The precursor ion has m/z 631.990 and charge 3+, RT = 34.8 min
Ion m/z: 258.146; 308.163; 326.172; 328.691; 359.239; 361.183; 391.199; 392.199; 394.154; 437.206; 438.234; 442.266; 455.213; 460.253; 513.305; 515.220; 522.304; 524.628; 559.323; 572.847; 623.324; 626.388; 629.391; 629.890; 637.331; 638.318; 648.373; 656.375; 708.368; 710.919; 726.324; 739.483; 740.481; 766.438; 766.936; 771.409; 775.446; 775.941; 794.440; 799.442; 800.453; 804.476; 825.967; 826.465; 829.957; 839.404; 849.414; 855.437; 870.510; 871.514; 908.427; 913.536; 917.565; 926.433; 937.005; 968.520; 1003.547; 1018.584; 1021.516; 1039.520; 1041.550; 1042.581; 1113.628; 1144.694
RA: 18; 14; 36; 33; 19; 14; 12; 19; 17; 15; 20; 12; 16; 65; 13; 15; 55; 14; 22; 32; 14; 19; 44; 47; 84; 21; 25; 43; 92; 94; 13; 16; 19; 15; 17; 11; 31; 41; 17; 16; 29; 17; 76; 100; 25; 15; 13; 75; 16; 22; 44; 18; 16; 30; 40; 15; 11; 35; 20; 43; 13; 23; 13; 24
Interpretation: VYDHPNLSLFADYLAR (prob. 0.99)
Chemical formula: C88H128N22O25; Matched intensity: 29%; Bond coverage: 9 of 15; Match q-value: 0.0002; From protein: Non-ribosomal peptide synthase/polyketide synthase Ta1 (MXAN_3935, Q1D5F8); Order not fixed by the main ion series: V1-H4, P5-N6, L14-R16
Fragment assignments:
359.239  y3
522.304  y4
637.331  y5
708.368  y6
855.437  y7
968.520  y8
515.220  b4
726.324  b6
839.404  b7
926.433  b8
1039.520  b9
908.427  b8-H2O
455.213  b8-NH3²⁺
1021.516  b9-H2O
Likely also present: LMFMILAPTPK, charge 2, m/z 631.36; its peaks: b3 392.199, y4 442.266, y5 513.305, y6 626.388, y8 870.510

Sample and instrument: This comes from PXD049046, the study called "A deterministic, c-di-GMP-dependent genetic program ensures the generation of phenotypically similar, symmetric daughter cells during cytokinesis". organism=Myxococcus xanthus. The sample: material: cells; treatment: biotin 100 µM and cephalexin 35 µg/ml; time: 4 h; medium: 1% CTT liquid medium; extract: streptavidin enrichment of biotinylated proteins, on-bead tryptic digest. The proteins had been digested by trypsin. Acquisition details: instrument Orbitrap Exploris 480, fragmentation HCD.